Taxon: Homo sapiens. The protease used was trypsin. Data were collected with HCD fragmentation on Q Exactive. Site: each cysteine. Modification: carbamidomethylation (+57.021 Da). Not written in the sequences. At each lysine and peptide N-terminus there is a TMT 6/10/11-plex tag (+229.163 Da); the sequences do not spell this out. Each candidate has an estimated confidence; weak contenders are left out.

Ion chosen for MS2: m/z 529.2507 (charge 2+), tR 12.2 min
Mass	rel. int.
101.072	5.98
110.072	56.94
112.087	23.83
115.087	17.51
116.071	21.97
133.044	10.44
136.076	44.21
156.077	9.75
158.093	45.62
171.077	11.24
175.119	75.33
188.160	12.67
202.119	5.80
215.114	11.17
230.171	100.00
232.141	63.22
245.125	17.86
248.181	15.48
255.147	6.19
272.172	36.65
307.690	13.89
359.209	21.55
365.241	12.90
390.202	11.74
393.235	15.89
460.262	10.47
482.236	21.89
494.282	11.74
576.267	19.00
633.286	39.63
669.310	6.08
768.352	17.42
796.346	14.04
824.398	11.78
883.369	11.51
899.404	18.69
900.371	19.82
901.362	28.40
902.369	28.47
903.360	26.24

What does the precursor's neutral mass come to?
Computed: 1056.487 Da. Method: (m/z − 1.00728) × 2.

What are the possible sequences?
{"CGEGYSR": "98%"}

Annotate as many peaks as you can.
175.119 (y1), 482.236 (y4), 390.202 (b1), 576.267 (b3), 633.286 (b4), 796.346 (b5), 883.369 (b6), 158.093 (y1-NH3), 245.125 (y2-NH3), 768.352 (a5), 112.087 (immonium R-NH3), 133.044 (immonium C(cam)), 136.076 (immonium Y), 230.171 (tag ion)

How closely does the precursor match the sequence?
Error +0.7 ppm vs. calculated m/z 529.2503.

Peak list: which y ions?
y1 and y4.

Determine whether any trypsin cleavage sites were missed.
Missed sites: 0.

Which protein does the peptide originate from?
Proteoglycan 4 (PRG4, Q92954), residues 34 to 40.